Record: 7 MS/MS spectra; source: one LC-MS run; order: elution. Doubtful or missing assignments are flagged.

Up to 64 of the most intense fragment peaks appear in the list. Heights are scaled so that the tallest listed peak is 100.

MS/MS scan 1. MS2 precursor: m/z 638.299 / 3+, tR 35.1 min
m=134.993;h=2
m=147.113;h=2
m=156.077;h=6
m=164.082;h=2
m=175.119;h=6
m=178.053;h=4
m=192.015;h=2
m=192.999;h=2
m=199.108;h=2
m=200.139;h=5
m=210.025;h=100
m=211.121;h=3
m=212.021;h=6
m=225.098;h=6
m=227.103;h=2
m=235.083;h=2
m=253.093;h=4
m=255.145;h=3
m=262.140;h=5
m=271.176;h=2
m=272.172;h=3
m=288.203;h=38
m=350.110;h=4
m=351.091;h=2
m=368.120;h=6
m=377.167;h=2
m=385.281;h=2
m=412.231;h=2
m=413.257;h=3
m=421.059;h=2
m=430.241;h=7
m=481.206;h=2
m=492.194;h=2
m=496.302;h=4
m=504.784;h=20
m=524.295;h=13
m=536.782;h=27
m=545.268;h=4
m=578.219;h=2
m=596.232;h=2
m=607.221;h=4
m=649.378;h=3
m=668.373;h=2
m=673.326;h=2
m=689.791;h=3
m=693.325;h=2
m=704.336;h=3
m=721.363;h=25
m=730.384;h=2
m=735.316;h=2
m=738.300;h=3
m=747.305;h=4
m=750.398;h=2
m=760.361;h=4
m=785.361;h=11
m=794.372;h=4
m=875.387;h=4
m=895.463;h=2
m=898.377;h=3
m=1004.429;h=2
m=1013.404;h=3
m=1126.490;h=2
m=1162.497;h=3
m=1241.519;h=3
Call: ARPAQPESAEDSQDSAPR via the M+1 peak
Posterior probability: 0.90
Molecular formula: C76H122N26O32; Calculated mass: 1910.8718 Da; Share of listed intensity explained: 14%; From protein: Tetratricopeptide TPR_4 (MSMEI_3665, I7G3J3); Species: Mycolicibacterium smegmatis
Assigned peaks: 175.119 -> y1, 272.172 -> y2, 430.241 -> y4, 545.268 -> y5, 673.326 -> y6, 760.361 -> y7, 875.387 -> y8, 1004.429 -> y9, 1162.497 -> y11, 524.295 -> b5, 255.145 -> y2-NH3, 412.231 -> y4-H2O, 211.121 -> b2-NH3, 496.302 -> a5

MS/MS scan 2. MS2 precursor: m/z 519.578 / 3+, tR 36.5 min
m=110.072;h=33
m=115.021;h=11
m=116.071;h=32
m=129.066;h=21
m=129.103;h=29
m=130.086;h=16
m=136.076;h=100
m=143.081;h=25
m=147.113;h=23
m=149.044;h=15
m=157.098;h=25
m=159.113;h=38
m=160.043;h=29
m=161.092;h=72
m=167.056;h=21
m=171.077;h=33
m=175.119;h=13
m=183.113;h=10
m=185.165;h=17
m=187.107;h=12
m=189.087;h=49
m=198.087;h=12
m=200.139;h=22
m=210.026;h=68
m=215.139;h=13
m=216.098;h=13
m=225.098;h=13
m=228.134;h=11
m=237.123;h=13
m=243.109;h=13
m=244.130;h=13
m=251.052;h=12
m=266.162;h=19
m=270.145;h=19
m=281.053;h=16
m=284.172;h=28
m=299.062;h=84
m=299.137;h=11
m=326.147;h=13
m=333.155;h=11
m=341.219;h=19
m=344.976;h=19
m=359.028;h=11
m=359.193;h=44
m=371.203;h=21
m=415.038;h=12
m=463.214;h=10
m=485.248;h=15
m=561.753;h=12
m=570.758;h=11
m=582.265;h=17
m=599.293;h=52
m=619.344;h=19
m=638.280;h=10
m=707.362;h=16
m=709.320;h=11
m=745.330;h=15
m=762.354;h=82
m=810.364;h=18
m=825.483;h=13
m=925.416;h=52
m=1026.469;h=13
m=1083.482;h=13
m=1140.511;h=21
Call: TSVGAGGTYYNNSHK via the M+1 peak
Posterior probability: 0.99
Molecular formula: C66H98N20O24; Calculated mass: 1554.7063 Da; Share of listed intensity explained: 60%; From protein: Aldehyde dehydrogenase (MSMEG_0889, A0QQV4); Species: Mycolicibacterium smegmatis
Assigned peaks: 147.113 -> y1, 284.172 -> y2, 371.203 -> y3, 485.248 -> y4, 599.293 -> y5, 762.354 -> y6, 925.416 -> y7, 463.214 -> y7^2+, 1026.469 -> y8, 1083.482 -> y9, 1140.511 -> y10, 570.758 -> y10^2+, 189.087 -> b2, 129.103 -> y1-H2O, 130.086 -> y1-NH3, 266.162 -> y2-H2O, 582.265 -> y5-NH3, 745.330 -> y6-NH3, 561.753 -> y10-H2O^2+, 171.077 -> b2-H2O, 270.145 -> b3-H2O, 161.092 -> a2, 129.066 -> internal GA, 157.098 -> internal VG, 159.113 -> internal SV-CO, 187.107 -> internal SV, 198.087 -> internal GGT-H2O, 216.098 -> internal GGT, 225.098 -> internal SH, 228.134 -> internal VGA, 243.109 -> internal GAGG, 244.130 -> internal SVG, 110.072 -> imm. H, 136.076 -> imm. Y

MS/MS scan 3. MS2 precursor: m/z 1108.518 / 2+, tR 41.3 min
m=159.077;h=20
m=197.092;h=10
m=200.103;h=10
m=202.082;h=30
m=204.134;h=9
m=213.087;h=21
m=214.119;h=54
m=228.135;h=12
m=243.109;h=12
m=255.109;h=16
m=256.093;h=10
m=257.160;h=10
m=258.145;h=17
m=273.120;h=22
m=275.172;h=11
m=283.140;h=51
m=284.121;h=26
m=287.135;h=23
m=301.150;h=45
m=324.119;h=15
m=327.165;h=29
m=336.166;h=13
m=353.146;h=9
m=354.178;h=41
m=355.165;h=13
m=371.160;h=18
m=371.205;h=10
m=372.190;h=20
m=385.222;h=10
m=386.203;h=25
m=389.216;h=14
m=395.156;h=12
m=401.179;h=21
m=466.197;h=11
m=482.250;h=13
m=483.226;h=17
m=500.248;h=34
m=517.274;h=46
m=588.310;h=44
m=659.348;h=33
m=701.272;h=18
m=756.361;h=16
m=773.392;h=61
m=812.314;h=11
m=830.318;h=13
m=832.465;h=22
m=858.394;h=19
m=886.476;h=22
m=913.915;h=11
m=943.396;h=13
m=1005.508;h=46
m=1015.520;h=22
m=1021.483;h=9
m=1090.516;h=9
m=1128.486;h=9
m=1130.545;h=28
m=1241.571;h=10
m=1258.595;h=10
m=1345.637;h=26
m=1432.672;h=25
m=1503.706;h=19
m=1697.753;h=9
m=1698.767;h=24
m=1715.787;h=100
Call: VNSAQPDASSQDEINAANQQK via the M+1 peak
Posterior probability: 0.99
Molecular formula: C88H143N29O38; Calculated mass: 2214.0149 Da; Share of listed intensity explained: 77%; From protein: ABC Polyamine/Opine/Phosphonate transporter, periplasmic ligand binding protein (MSMEG_6524, A0R6E9); Species: Mycolicibacterium smegmatis
Assigned peaks: 275.172 -> y2, 517.274 -> y4, 588.310 -> y5, 659.348 -> y6, 773.392 -> y7, 886.476 -> y8, 1015.520 -> y9, 1130.545 -> y10, 1258.595 -> y11, 1345.637 -> y12, 1432.672 -> y13, 1503.706 -> y14, 1715.787 -> y16, 858.394 -> y16^2+, 214.119 -> b2, 301.150 -> b3, 372.190 -> b4, 500.248 -> b5, 1698.767 -> b17, 257.160 -> y2-H2O, 258.145 -> y2-NH3, 385.222 -> y3-H2O, 386.203 -> y3-NH3, 756.361 -> y7-NH3, 1241.571 -> y11-NH3, 913.915 -> y17-NH3^2+, 197.092 -> b2-NH3, 283.140 -> b3-H2O, 284.121 -> b3-NH3, 354.178 -> b4-H2O, 355.165 -> b4-NH3, 483.226 -> b5-NH3, 159.077 -> internal SA, 200.103 -> internal AQ, 202.082 -> internal NS, 213.087 -> internal PD, 228.135 -> internal IN, 243.109 -> internal NQ, 255.109 -> internal NSA-H2O, 273.120 -> internal NSA, 287.135 -> internal SAQ, 401.179 -> internal NSAQ

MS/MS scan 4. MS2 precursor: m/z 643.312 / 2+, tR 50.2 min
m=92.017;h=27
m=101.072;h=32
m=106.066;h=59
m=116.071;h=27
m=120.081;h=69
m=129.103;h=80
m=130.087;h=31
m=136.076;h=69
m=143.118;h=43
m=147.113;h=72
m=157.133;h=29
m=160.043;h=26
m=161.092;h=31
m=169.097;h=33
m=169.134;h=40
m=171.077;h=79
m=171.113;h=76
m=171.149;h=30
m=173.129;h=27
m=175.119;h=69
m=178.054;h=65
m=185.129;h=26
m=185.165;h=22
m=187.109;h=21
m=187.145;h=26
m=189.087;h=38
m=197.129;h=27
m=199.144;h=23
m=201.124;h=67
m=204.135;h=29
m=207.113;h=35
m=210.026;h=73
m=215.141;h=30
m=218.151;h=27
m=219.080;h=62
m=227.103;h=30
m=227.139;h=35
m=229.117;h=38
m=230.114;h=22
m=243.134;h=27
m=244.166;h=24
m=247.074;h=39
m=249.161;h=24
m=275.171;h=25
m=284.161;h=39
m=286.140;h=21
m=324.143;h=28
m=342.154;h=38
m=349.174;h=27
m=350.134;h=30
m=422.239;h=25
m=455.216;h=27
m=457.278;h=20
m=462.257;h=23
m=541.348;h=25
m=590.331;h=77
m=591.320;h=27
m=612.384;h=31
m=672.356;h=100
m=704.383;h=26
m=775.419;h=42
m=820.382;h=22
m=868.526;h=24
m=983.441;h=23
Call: TSLYDDPAFQK via the M+1 peak
Posterior probability: 0.99
Molecular formula: C58H85N13O20; Calculated mass: 1283.6034 Da; Share of listed intensity explained: 29%
Assigned peaks: 147.113 -> y1, 275.171 -> y2, 422.239 -> y3, 590.331 -> y5, 820.382 -> y7, 983.441 -> y8, 189.087 -> b2, 129.103 -> y1-H2O, 130.087 -> y1-NH3, 171.077 -> b2-H2O, 284.161 -> b3-H2O, 161.092 -> a2, 101.072 -> imm. Q, 120.081 -> imm. F, 136.076 -> imm. Y

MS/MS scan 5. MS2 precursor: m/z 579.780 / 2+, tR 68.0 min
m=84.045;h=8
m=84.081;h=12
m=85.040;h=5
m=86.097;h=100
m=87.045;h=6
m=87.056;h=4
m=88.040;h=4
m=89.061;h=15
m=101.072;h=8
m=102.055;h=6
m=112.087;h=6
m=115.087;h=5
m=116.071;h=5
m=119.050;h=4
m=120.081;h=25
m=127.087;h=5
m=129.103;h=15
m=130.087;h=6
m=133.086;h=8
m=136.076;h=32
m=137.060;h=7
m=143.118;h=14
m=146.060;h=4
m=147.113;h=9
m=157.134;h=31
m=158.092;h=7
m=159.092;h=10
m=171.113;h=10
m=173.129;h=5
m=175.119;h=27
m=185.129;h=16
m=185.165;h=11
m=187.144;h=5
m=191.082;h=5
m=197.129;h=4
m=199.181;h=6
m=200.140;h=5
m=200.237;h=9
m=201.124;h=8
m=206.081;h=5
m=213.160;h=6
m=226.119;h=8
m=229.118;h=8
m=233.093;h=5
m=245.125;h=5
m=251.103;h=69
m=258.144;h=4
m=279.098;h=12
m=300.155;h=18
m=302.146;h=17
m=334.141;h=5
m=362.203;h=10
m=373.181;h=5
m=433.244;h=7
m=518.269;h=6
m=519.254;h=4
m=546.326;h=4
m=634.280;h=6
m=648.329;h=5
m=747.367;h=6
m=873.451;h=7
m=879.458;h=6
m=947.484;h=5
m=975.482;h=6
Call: DYADFLASQK via the M+1 peak
Posterior probability: 0.80
Assigned peaks: 147.113 -> y1, 362.203 -> y3, 433.244 -> y4, 546.326 -> y5, 879.458 -> y8, 279.098 -> b2, 129.103 -> y1-H2O, 130.087 -> y1-NH3, 258.144 -> y2-NH3, 88.040 -> a1, 251.103 -> a2, 157.134 -> internal LA-CO, 185.129 -> internal LA, 334.141 -> internal ADF, 84.045 -> imm. Q-NH3, 84.081 -> imm. K-NH3, 86.097 -> imm. L/I, 101.072 -> imm. Q, 120.081 -> imm. F, 136.076 -> imm. Y

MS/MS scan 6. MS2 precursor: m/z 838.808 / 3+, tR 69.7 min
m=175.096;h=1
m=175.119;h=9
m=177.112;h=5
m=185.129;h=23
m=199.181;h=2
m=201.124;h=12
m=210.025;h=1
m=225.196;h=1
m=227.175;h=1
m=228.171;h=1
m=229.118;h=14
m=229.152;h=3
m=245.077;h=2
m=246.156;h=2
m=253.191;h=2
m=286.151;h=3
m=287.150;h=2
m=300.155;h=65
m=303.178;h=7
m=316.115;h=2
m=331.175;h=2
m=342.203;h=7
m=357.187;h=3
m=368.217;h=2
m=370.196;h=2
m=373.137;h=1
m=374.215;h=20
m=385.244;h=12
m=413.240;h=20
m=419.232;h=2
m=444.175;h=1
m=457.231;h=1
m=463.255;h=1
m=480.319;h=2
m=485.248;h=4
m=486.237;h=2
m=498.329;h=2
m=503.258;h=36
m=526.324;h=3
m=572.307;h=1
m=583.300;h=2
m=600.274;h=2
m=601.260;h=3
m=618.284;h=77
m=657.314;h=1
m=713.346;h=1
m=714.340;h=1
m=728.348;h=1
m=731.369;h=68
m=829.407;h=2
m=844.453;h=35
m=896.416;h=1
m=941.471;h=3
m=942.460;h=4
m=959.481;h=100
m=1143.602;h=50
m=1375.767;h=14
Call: no peptide assigned

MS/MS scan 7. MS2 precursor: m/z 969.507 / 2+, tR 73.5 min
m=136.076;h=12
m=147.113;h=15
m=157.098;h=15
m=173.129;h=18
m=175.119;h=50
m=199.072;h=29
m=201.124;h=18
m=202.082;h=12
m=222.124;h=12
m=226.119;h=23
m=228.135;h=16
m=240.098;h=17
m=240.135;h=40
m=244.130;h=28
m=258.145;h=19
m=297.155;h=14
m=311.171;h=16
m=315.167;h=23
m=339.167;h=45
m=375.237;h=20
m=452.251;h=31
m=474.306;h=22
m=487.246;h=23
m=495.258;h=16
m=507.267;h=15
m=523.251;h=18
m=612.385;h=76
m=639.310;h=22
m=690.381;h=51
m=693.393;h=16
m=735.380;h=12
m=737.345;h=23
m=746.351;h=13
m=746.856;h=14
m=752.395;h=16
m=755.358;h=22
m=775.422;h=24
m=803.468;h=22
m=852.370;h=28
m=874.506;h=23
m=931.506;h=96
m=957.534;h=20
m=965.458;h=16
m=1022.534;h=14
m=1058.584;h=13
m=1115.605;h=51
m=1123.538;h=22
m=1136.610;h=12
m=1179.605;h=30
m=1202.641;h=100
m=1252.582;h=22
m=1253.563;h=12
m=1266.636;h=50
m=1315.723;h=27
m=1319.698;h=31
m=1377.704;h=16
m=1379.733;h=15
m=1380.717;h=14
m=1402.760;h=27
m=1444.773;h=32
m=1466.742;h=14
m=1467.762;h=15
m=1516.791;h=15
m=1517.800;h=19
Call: VGSLNSLSGTM[Oxidation]AISEVTVR via the M+1 peak
Posterior probability: 0.98
Molecular formula: C80H141N23O30S; Calculated mass: 1935.9935 Da; Share of listed intensity explained: 43%; From protein: Extracellular ligand-binding receptor (MSMEI_2907, I7G843); Species: Mycolicibacterium smegmatis
Assigned peaks: 175.119 -> y1, 375.237 -> y3, 474.306 -> y4, 690.381 -> y6, 803.468 -> y7, 874.506 -> y8, 1179.605 -> y11, 1266.636 -> y12, 1379.733 -> y13, 1466.742 -> y14, 157.098 -> b2, 244.130 -> b3, 957.534 -> y9-CH4SO, 1058.584 -> y10-CH4SO, 1115.605 -> y11-CH4SO, 1202.641 -> y12-CH4SO, 1315.723 -> y13-CH4SO, 1402.760 -> y14-CH4SO, 226.119 -> b3-H2O, 240.135 -> internal GSL-H2O, 258.145 -> internal GSL, 297.155 -> internal SLN-H2O, 315.167 -> internal SLN

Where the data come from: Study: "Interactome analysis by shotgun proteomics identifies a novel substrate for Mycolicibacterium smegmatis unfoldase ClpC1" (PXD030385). organism=Mycolicibacterium smegmatis MC2 155. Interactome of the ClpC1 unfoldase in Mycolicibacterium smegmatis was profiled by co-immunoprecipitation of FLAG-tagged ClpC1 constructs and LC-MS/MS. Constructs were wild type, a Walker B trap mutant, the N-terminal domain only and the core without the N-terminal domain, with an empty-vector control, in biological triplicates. Sample conditions: strain: MC2155; treatment: anti-FLAG co-immunoprecipitation. For digestion, trypsin was used. These spectra were measured on Q Exactive.